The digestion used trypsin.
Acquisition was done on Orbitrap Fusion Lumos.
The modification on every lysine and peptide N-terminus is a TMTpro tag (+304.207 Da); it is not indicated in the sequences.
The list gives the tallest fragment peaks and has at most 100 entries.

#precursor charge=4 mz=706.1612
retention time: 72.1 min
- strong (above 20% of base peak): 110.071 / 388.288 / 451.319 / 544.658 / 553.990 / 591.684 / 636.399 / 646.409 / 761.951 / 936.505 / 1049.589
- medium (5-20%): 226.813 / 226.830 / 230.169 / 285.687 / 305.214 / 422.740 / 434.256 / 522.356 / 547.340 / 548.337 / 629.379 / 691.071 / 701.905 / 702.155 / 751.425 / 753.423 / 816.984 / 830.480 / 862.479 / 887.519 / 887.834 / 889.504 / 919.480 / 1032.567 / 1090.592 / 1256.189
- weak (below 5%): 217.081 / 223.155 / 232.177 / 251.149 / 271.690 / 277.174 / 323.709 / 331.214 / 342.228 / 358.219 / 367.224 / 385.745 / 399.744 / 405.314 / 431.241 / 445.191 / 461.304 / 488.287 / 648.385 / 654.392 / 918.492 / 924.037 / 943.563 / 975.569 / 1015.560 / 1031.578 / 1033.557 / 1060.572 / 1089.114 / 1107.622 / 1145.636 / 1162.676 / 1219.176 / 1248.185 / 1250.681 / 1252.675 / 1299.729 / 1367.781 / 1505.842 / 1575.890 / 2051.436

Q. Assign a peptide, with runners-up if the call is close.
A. EIVSELDKHIIGQDNAK
ID confidence: 0.99

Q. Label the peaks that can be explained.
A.
ion	m/z
y1 +K	451.319
y2 +A	522.356
y3 +N	636.399
y4 +D	751.425
y6 +GQ	936.505
y7 +I	1049.589
y8 +I	1162.676
y9 +H	1299.729
y11^2 +DK	924.037
b1 +E	434.256
b2 +I	547.340
b3 +V	646.409
b5 +SE	862.479
b6 +L	975.569
b7 +D	1090.592
b8^2 +K	761.951
b9^2 +H	830.480
b9^3	553.990
b10^3 +I	591.684
b11^2 +I	943.563
b11^3	629.379
b12^3 +G	648.385
b13^3 +Q	691.071
y5-18^2	431.241
y6-18	918.492
y6-17	919.480
y7-18	1031.578
y7-17	1032.567
y8-17	1145.636
prec-17^4	701.905
int. SE	217.081
int. HI-28	223.155
int. HI	251.149
int. SELD	445.191
int. DK	548.337
imm H	110.071
intact tag	305.214
prec-17^4 M+1	702.155

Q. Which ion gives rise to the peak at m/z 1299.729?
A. m/z 1299.729 is identified as y9, representing the last 9 residues (HIIGQDNAK), charge 1+.